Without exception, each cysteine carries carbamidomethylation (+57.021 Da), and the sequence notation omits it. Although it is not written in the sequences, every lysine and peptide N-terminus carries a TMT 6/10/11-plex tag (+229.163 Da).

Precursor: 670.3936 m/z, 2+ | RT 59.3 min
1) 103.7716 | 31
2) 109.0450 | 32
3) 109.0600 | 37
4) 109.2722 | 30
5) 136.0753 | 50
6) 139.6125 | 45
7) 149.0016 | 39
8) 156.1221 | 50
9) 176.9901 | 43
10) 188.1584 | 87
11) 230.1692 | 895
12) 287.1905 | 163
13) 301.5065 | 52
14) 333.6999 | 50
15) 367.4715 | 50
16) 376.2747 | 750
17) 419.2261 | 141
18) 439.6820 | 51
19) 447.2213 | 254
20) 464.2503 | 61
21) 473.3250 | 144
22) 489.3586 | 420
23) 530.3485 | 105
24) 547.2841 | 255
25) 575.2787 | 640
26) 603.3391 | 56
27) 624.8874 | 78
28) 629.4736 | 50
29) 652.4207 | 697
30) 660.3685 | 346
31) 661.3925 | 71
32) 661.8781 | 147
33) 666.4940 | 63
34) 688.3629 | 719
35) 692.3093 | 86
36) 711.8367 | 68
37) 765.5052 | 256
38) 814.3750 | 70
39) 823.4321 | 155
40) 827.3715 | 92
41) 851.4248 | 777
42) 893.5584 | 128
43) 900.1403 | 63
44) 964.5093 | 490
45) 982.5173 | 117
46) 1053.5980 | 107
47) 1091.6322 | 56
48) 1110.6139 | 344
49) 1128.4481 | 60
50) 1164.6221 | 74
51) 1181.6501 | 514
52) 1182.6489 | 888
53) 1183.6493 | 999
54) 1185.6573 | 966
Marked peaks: y(1) +K at 376.2747, y(2) +L at 489.3586, y(3) +Y at 652.4207, y(4) +I at 765.5052, y(5) +Q at 893.5584, y(6) +C at 1053.5980, b(1) +G at 287.1905, b(2) +C at 447.2213, b(3) +Q at 575.2787, b(4) +I at 688.3629, b(5) +Y at 851.4248, b(6) +L at 964.5093, a(2) at 419.2261, a(3) at 547.2841, a(4) at 660.3685, a(5) at 823.4321, precursor-H2O++ at 661.3925, precursor-NH3++ at 661.8781, imm. Y at 136.0753, intact tag at 230.1692
Candidates, best first:
#1 GCQIYLK 99%
PTMs: only the fixed ones; Formula: C55[13C]8H104N12[15N]2O15S; Theoretical neutral mass: 1338.7735 Da; Precursor mass error: -0.7 ppm; Intensity explained: 57%; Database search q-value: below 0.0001; Source protein: Aminopeptidase (ENPEP, A0ABI7YXB6); Location: 496-502; Species: Felis catus; Stretches of unproven order: none

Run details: Origin (species): Felis catus. Recorded for this sample: material: kidney cortex. For digestion, trypsin was used. Instrument of acquisition: Orbitrap Fusion Lumos.